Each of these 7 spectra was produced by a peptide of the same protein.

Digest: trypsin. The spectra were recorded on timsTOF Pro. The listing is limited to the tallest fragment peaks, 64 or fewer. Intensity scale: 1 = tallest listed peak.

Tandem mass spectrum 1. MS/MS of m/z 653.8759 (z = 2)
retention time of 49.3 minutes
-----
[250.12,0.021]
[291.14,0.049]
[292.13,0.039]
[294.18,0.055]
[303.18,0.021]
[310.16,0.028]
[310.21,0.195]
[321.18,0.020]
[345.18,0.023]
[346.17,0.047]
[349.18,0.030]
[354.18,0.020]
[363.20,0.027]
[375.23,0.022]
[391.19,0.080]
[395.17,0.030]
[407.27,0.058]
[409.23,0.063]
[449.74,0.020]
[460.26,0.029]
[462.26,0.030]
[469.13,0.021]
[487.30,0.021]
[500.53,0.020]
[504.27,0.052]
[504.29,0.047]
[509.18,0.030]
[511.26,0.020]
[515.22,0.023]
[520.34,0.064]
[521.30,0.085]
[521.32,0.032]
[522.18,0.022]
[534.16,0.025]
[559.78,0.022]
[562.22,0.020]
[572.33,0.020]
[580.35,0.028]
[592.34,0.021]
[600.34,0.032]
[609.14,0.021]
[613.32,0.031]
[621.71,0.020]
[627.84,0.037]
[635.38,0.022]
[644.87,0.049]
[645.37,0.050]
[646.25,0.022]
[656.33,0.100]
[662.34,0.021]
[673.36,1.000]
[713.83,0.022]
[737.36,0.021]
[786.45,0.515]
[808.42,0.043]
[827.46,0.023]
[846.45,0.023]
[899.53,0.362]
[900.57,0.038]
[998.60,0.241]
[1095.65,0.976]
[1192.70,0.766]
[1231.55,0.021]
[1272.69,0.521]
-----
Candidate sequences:
* NPPVIIPNSVTR (secure, 99%)
Peak identities: 291.14 b3-H2O | 292.13 b3-NH3 | 294.18 internal PPV | 310.21 internal PVI | 375.23 y3 | 391.19 b4-NH3 | 462.26 y4 | 521.30 b5 | 644.87 precursor-H2O++ | 645.37 precursor-NH3++ | 656.33 y6-NH3 | 673.36 y6 | 786.45 y7 | 899.53 y8 | 998.60 y9 | 1095.65 y10 | 1192.70 y11

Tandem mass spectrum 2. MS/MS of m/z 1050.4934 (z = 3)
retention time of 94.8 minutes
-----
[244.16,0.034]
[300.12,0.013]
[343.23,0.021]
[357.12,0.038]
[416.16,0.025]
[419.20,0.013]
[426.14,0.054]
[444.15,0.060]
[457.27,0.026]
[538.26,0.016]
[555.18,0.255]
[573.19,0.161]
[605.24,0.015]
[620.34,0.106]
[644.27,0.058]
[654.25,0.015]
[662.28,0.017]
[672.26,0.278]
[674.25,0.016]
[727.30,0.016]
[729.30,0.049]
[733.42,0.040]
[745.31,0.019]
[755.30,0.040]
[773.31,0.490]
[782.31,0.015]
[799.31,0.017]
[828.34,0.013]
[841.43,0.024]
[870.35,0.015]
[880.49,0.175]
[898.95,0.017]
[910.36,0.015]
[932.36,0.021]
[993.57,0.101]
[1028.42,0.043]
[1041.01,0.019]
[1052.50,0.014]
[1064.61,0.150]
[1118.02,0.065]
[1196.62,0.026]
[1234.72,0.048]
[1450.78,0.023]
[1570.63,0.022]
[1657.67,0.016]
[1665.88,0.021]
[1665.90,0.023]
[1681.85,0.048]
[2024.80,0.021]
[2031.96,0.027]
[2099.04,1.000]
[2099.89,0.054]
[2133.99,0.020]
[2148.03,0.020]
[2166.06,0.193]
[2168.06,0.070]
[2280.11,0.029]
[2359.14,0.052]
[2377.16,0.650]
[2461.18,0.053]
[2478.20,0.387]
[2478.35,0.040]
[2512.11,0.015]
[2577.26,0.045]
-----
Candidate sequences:
* (pyro)-QGMGSEVTPNPDSSNSQSEGLAIFIYNVPK (secure, 99%)
Peak identities: 244.16 y2 | 343.23 y3 | 357.12 b4 | 416.16 a5 | 426.14 b5-H2O | 444.15 b5 | 457.27 y4 | 555.18 b6-H2O | 573.19 b6 | 620.34 y5 | 644.27 a7 | 654.25 b7-H2O | 672.26 b7 | 733.42 y6 | 755.30 b8-H2O | 773.31 b8 | 870.35 b9 | 880.49 y7 | 993.57 y8 | 1064.61 y9 | 1234.72 y11 | 1450.78 y13 | 1665.88 y15 | 2148.03 y20-H2O | 2166.06 y20 | 2280.11 y21 | 2359.14 y22-H2O | 2377.16 y22 | 2461.18 y23-NH3 | 2478.20 y23 | 2512.11 b25-H2O | 2577.26 y24

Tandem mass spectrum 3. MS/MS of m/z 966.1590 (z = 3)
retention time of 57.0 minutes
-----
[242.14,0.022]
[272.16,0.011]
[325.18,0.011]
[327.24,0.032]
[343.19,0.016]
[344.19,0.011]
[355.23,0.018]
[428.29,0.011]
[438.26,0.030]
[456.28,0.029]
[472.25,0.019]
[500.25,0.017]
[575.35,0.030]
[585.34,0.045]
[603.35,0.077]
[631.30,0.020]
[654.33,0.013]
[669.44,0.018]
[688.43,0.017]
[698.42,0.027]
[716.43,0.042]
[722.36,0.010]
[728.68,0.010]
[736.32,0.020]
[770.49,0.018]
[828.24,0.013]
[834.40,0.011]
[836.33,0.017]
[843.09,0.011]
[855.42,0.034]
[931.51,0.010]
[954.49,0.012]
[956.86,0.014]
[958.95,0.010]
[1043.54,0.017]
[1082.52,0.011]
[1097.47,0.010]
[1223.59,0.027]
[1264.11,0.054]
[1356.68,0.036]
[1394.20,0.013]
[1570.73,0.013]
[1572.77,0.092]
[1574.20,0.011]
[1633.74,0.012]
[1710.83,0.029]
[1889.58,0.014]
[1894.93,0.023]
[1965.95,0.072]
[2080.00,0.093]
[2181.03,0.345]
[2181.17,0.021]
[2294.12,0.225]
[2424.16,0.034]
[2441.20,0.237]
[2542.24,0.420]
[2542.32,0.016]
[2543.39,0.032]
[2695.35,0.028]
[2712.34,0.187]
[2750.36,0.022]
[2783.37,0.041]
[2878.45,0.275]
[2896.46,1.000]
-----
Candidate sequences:
* LAGLTFITNANAHPSNSEGAC(cam)TAVVRPK (secure, 99%)
Peak identities: 272.16 internal GLT | 327.24 a4 | 355.23 b4 | 438.26 b5-H2O | 456.28 b5 | 575.35 a6 | 585.34 b6-H2O | 603.35 b6 | 654.33 b13-NH3++ | 669.44 y6 | 688.43 a7 | 698.42 b7-H2O | 716.43 b7 | 770.49 y7 | 855.42 b17++ | 931.51 b9 | 1082.52 y21-NH3++ | 1356.68 y26++ | 1572.77 y15 | 1894.93 y18 | 1965.95 y19 | 2080.00 y20 | 2181.03 y21 | 2294.12 y22 | 2424.16 y23-NH3 | 2441.20 y23 | 2542.24 y24 | 2695.35 y26-NH3 | 2712.34 y26 | 2750.36 b27 | 2783.37 y27 | 2896.46 precursor

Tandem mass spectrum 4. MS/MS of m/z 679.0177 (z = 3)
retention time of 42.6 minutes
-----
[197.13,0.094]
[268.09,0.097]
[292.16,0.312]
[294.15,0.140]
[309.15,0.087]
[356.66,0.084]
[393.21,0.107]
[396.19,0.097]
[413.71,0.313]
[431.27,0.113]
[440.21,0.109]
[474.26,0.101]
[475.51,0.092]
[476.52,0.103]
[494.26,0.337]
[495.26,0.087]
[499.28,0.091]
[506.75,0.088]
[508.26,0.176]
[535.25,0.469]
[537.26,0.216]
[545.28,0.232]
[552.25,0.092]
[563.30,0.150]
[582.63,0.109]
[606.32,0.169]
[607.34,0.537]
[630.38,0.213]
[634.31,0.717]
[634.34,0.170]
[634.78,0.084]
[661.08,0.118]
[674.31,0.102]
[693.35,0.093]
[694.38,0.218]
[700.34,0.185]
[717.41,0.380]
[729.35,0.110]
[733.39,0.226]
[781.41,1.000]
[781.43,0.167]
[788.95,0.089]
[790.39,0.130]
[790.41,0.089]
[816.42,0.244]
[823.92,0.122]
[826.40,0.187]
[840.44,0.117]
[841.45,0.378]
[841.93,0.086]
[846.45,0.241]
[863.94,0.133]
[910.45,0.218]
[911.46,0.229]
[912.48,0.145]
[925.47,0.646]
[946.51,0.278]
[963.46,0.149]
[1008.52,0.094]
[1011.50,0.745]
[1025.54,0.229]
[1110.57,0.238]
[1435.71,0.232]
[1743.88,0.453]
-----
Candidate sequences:
* YKPPPNEVVTESSLTVM(ox)K (secure, 99%)
Peak identities: 292.16 b2 | 294.15 y2 | 309.15 internal PPN | 393.21 y3 | 413.71 b7++ | 440.21 internal PNEV | 494.26 y4 | 535.25 internal PPPNE | 537.26 internal PPNEV | 563.30 b10++ | 607.34 y5 | 630.38 y6-CH4SO | 634.31 internal PPPNEV | 694.38 y6 | 717.41 y7-CH4SO | 781.41 y7 | 823.92 y15++ | 826.40 b7 | 846.45 y8-CH4SO | 863.94 y16-NH3++ | 910.45 y8 | 911.46 y8 isotope | 925.47 b8 | 1011.50 y9 | 1110.57 y10 | 1435.71 y13-NH3 | 1743.88 y16

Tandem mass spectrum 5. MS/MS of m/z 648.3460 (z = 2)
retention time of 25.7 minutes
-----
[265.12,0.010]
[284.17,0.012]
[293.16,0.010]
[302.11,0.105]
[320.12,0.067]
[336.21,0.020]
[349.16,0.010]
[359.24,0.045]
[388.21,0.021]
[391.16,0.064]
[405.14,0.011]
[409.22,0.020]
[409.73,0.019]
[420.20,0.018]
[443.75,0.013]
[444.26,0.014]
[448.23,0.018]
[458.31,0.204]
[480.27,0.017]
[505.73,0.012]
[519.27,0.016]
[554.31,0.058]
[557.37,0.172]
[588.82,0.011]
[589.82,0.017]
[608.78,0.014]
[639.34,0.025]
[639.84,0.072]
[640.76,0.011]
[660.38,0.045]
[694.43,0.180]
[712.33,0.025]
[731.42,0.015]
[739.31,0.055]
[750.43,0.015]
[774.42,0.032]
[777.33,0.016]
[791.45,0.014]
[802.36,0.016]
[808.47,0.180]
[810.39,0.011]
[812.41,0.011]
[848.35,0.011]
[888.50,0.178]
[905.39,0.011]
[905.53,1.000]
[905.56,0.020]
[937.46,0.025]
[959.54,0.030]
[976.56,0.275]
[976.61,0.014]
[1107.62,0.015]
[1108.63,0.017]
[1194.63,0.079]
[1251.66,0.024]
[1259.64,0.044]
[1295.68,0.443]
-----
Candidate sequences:
* TSMAPNHVVLAR (secure, 99%)
Peak identities: 302.11 b3-H2O | 320.12 b3 | 349.16 internal PNH | 359.24 y3 | 391.16 b4 | 420.20 internal APNH | 448.23 internal PNHV | 458.31 y4 | 480.27 y9-NH3++ | 554.31 y10++ | 557.37 y5 | 588.82 y11-H2O++ | 639.34 precursor-H2O++ | 639.84 precursor-NH3++ | 660.38 internal PNHVVL | 694.43 y6 | 739.31 b7 | 791.45 y7-NH3 | 808.47 y7 | 888.50 y8-NH3 | 905.53 y8 | 937.46 b9 | 959.54 y9-NH3 | 976.56 y9 | 1107.62 y10 | 1108.63 y10 isotope | 1194.63 y11 | 1295.68 precursor

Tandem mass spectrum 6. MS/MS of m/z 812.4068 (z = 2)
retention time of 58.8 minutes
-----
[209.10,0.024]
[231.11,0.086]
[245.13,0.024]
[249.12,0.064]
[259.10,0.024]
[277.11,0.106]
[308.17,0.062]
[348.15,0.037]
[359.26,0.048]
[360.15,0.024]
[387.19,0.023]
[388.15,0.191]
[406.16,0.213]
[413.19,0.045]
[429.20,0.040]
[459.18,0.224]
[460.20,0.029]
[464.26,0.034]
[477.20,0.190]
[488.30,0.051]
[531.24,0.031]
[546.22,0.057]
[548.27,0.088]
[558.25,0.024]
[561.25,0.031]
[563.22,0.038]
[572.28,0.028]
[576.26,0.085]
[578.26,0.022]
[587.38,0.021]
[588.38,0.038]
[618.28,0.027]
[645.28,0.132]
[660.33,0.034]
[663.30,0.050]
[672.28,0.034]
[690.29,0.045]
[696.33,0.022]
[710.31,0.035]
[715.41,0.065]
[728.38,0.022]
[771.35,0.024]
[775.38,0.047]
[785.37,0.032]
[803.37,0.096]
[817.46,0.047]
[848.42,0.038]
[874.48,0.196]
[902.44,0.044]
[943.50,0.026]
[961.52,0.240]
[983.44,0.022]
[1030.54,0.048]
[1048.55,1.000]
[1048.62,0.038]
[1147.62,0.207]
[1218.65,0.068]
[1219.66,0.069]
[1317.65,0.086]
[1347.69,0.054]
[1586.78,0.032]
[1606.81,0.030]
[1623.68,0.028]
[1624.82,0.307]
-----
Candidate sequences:
* EFEAVSSGTEVELVK (secure, 99%)
Peak identities: 249.12 a2 | 259.10 b2-H2O | 277.11 b2 | 359.26 y3 | 387.19 internal EAVS | 388.15 b3-H2O | 406.16 b3 | 459.18 b4-H2O | 477.20 b4 | 488.30 y4 | 548.27 a5 | 558.25 b5-H2O | 576.26 b5 | 587.38 y5 | 645.28 b6-H2O | 663.30 b6 | 817.46 y7 | 874.48 y8 | 943.50 y9-H2O | 961.52 y9 | 1030.54 y10-H2O | 1048.55 y10 | 1147.62 y11 | 1218.65 y12 | 1219.66 y12 isotope | 1347.69 y13

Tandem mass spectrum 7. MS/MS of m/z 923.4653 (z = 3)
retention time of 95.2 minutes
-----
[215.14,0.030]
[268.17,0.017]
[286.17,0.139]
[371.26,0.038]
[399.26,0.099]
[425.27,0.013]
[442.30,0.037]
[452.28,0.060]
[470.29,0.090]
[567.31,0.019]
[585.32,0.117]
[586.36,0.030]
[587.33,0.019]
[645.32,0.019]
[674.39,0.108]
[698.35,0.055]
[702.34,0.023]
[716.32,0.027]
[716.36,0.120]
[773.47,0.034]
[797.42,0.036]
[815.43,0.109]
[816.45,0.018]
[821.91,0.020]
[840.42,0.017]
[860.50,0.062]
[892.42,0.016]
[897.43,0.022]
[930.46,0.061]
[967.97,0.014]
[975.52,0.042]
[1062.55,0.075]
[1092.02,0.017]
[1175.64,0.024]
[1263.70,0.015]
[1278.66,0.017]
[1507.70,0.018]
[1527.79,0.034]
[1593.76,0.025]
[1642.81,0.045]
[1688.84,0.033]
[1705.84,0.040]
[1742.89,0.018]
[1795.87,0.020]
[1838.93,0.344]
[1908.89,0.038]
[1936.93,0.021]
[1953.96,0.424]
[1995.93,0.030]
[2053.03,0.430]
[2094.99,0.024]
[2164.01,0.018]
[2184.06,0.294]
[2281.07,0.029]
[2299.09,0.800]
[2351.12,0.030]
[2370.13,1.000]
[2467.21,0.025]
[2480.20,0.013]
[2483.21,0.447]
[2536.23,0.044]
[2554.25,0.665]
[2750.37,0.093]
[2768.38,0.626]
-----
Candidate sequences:
* TLALADMVDPVDHQSLSDSVSWLIR (secure, 99%)
Peak identities: 215.14 b2 | 268.17 b3-H2O | 286.17 b3 | 371.26 a4 | 399.26 b4 | 442.30 a5 | 452.28 b5-H2O | 470.29 b5 | 567.31 b6-H2O | 585.32 b6 | 674.39 y5 | 698.35 b7-H2O | 716.36 b7 | 773.47 y6 | 797.42 b8-H2O | 815.43 b8 | 821.91 y14++ | 860.50 y7 | 897.43 b17++ | 930.46 b9 | 975.52 y8 | 1062.55 y9 | 1175.64 y10 | 1527.79 y13 | 1593.76 b15 | 1642.81 y14 | 1688.84 b16-H2O | 1838.93 y16 | 1908.89 b18 | 1936.93 y17-NH3 | 1953.96 y17 | 1995.93 b19 | 2053.03 y18 | 2094.99 b20 | 2164.01 b21-H2O | 2184.06 y19 | 2281.07 y20-H2O | 2299.09 y20 | 2370.13 y21 | 2483.21 y22 | 2536.23 y23-H2O | 2554.25 y23 | 2768.38 precursor

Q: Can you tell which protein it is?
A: Complement component 5 (c5, A0A8C9XJE4, Sander lucioperca).